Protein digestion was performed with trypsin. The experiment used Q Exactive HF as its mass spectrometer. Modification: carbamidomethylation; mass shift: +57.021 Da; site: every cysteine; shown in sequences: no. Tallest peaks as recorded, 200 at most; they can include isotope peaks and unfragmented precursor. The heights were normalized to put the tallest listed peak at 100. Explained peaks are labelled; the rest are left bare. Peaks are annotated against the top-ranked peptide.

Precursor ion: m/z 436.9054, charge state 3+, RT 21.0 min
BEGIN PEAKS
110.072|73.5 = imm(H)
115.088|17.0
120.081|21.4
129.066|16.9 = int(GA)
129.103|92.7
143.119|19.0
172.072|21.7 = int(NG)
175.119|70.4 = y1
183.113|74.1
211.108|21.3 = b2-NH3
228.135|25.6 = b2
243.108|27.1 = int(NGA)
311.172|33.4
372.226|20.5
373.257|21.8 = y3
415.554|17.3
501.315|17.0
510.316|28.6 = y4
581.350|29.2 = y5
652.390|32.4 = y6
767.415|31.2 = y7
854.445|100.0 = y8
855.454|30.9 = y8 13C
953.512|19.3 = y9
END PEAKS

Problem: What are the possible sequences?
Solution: LNGAVSDAAHVVR
How sure: 99%